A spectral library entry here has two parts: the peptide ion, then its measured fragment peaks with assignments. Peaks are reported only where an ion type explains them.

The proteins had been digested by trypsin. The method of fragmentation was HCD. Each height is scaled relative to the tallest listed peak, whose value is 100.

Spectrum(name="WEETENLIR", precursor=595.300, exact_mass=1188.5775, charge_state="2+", mass=np.array([84.045, 86.097, 87.056, 102.056, 159.092, 175.119, 288.135, 288.204, 316.129, 515.331, 644.375, 745.422, 856.456, 874.464, 985.492, 1003.508]), intensity=np.array([14.2, 100.0, 5.3, 9.9, 50.6, 26.1, 8.5, 7.1, 5.9, 11.5, 7.8, 19.7, 7.6, 41.0, 6.2, 24.5]), label=["immonium E-18", "immonium L/I", "immonium N", "immonium E", "immonium W", "y1", "a2", "y2", "b2", "y4", "y5", "y6", "y7-18", "y7", "y8-18", "y8"])
Match confidence: very high

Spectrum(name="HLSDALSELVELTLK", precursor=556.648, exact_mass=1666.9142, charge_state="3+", mass=np.array([129.102, 130.086, 147.113, 187.145, 189.088, 197.129, 199.072, 201.124, 215.139, 217.082, 223.155, 229.119, 243.133, 251.150, 260.197, 326.172, 342.204, 344.184, 361.245, 362.688, 418.200, 453.209, 456.313, 474.325, 496.253, 506.241, 524.245, 585.359, 603.372, 609.332, 637.325, 702.442, 706.352, 724.356, 815.524, 835.393, 853.403, 1031.588]), intensity=np.array([30.6, 11.9, 33.7, 13.5, 18.7, 9.5, 15.0, 26.2, 19.1, 20.9, 20.4, 22.0, 11.9, 41.6, 26.4, 14.3, 19.8, 10.0, 35.7, 11.6, 12.0, 23.7, 8.8, 33.4, 15.5, 9.1, 100.0, 8.6, 52.9, 9.7, 51.3, 85.0, 31.0, 9.7, 33.2, 32.0, 36.9, 13.1]), label=["y1-18", "y1-17", "y1", "int LT-28", "int SE-28", "int LT-18", "int SE-18", "int LS", "int LT", "int SE", "a2", "int VE", "int EL", "b2", "y2", "int ELT-18", "int ELV", "int ELT", "y3", "b7^2", "b8-18^2", "b4", "y4-18", "y4", "a5", "b5-18", "b5", "y5-18", "y5", "a6", "b6", "y6", "b7-18", "b7", "y7", "b8-18", "b8", "y9"])
Match confidence: very high

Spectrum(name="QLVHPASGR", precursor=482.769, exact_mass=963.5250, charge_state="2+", mass=np.array([70.066, 72.082, 84.045, 86.097, 101.071, 110.072, 112.087, 158.092, 175.119, 214.156, 224.140, 242.150, 473.766, 474.263, 487.263, 624.320, 723.387]), intensity=np.array([23.3, 25.7, 19.7, 34.5, 15.1, 100.0, 9.6, 10.4, 22.1, 29.4, 14.4, 23.4, 13.2, 24.4, 88.9, 29.5, 27.6]), label=["immonium P", "immonium V", "immonium Q-17", "immonium L/I", "a1", "immonium H", "immonium R-17", "y1-17", "y1", "a2", "b2-18", "b2", "prec-18^2", "prec-17^2", "y5", "y6", "y7"])
Match confidence: high

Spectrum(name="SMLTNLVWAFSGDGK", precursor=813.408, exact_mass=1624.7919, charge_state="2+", mass=np.array([120.081, 129.103, 130.086, 147.113, 159.092, 185.165, 187.145, 191.085, 204.135, 207.113, 213.160, 215.139, 216.099, 219.080, 228.136, 235.108, 260.089, 304.167, 319.161, 329.185, 332.165, 376.182, 433.215, 442.268, 463.216, 610.282, 681.319, 867.402, 966.471, 1193.602, 1294.654]), intensity=np.array([70.1, 16.8, 13.6, 10.9, 15.3, 17.5, 16.4, 58.6, 22.6, 40.0, 21.9, 21.1, 13.3, 74.8, 11.7, 24.9, 18.4, 8.8, 11.2, 18.3, 30.8, 24.3, 9.4, 11.7, 76.4, 60.7, 52.1, 100.0, 71.8, 20.1, 14.3]), label=["immonium F", "y1-18", "y1-17", "y1", "immonium W", "int LV-28", "int LT-28", "a2", "y2", "int FS-28", "int LV", "int LT", "int TN", "b2", "int NL", "int FS", "int SGD", "a3", "y3", "int LTN", "b3", "y4", "b4", "int LTNL", "y5", "y6", "y7", "y8", "y9", "y11", "y12"])
Match confidence: very high

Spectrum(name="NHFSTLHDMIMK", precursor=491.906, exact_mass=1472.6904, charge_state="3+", mass=np.array([104.053, 110.072, 120.081, 129.102, 130.087, 147.113, 235.083, 247.075, 252.109, 253.093, 278.154, 384.132, 387.685, 468.205, 476.718, 497.216, 522.282, 542.236, 637.303, 774.361]), intensity=np.array([24.3, 100.0, 63.7, 62.9, 47.8, 49.1, 30.0, 6.7, 37.0, 10.3, 17.6, 6.5, 10.6, 15.9, 41.5, 7.5, 7.9, 8.2, 8.1, 6.1]), label=["immonium M", "immonium H", "immonium F", "y1-18", "y1-17", "y1", "b2-17", "int DM", "b2", "int HD", "y2", "int HDM", "y6^2", "b4-18", "b8^2", "int LHDM", "y4", "b9^2", "y5", "y6"])
Match confidence: very high

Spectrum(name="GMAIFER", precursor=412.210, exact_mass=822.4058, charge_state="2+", mass=np.array([84.045, 86.097, 102.055, 104.053, 112.087, 120.081, 157.134, 158.092, 161.074, 175.119, 185.129, 189.069, 249.123, 260.107, 261.158, 277.119, 287.134, 304.164, 434.203, 451.230, 564.315, 635.351]), intensity=np.array([7.4, 100.0, 8.4, 13.4, 3.4, 27.8, 16.3, 4.6, 44.3, 31.5, 5.4, 35.8, 4.0, 11.6, 2.5, 5.6, 4.1, 5.0, 6.1, 34.6, 19.0, 46.7]), label=["immonium E-18", "immonium L/I", "immonium E", "immonium M", "immonium R-17", "immonium F", "int AI-28", "y1-17", "a2", "y1", "int AI", "b2", "int FE-28", "b3", "int IF", "int FE", "y2-17", "y2", "y3-17", "y3", "y4", "y5"])
Match confidence: very high